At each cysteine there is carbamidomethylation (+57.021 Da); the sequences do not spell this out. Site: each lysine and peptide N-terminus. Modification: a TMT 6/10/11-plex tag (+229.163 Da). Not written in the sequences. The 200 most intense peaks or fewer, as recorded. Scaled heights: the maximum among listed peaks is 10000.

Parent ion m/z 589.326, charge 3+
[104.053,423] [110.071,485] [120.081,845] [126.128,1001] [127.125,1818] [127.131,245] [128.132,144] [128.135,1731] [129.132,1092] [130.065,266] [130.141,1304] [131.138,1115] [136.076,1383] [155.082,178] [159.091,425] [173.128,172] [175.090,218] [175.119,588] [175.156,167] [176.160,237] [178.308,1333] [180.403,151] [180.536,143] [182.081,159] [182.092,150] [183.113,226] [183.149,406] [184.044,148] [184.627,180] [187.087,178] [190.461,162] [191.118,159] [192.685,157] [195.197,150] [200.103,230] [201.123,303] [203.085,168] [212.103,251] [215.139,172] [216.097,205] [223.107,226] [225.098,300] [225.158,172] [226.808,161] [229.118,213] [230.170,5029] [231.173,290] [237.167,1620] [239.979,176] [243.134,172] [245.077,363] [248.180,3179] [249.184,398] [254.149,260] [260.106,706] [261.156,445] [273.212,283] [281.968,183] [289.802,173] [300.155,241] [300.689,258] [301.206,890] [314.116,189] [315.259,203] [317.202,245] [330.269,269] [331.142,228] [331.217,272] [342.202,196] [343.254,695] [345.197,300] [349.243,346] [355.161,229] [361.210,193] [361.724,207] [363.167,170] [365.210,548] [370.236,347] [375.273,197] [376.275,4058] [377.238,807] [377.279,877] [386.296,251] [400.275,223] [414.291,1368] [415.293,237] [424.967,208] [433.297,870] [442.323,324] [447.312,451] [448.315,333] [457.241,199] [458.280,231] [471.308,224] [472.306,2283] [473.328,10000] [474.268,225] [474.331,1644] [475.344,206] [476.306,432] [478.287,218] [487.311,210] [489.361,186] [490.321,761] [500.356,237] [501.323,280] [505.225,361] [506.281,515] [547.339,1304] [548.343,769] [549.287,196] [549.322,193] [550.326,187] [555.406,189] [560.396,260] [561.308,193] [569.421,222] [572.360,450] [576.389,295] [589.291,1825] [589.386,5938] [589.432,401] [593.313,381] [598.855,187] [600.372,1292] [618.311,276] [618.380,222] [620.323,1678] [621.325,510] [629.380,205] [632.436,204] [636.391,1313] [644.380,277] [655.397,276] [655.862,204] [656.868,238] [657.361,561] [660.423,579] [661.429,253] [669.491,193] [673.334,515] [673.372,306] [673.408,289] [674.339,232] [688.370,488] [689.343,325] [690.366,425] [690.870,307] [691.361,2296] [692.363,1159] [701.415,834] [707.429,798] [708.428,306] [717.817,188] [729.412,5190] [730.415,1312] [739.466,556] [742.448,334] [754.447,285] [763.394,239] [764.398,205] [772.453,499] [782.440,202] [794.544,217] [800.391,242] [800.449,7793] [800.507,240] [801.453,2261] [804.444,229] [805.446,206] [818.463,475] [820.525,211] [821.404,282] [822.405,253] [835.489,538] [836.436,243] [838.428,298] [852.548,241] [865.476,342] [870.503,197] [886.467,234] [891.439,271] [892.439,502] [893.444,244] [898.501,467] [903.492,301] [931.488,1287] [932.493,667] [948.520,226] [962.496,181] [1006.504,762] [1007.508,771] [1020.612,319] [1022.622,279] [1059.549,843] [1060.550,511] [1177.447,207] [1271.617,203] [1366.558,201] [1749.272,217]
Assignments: 104.053 immonium M, 126.128 tag reporter, 127.125 tag reporter, 127.131 tag reporter, 128.132 tag reporter, 128.135 tag reporter, 129.132 tag reporter, 130.141 tag reporter, 131.138 tag reporter, 136.076 immonium Y, 159.091 immonium W, 175.090 int AM-CO, 200.103 int QA, 203.085 int AM, 230.170 tag ion, 231.173 tag ion isotope, 237.167 y2++, 260.106 int MQ, 273.212 a1+, 301.206 b1+, 331.142 int AMQ, 363.167 int QAY, 376.275 y1+, 377.279 y1+ isotope, 386.296 a2+, 414.291 b2+, 415.293 b2+ isotope, 473.328 y2+, 474.331 y2+ isotope, 600.372 b3+, 618.380 y3-H2O+, 636.391 y3+, 701.415 a4+, 707.429 y4+, 708.428 y4+ isotope, 729.412 b4+, 730.415 b4+ isotope, 772.453 a5+, 782.440 b5-H2O+, 800.449 b5+, 801.453 b5+ isotope, 818.463 y5-NH3+, 835.489 y5+, 903.492 a6+, 931.488 b6+, 932.493 b6+ isotope, 1059.549 b7+, 1060.550 b7+ isotope
Shortlist:
- ALWEAMQAYPK	0.99
Mods: only the fixed ones; Calculated monoisotopic mass: 1764.9639 Da; Matched intensity: 51%; Protein match: Sterol O-acyltransferase 2 (Soat2, O88908); Location: 66-76; Organism: Mus musculus

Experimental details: Derived from Mus musculus. Recorded for this sample: material: jejunal tissue. Proteins were cut into peptides with trypsin. Instrument: Orbitrap Fusion Lumos; fragmentation: HCD.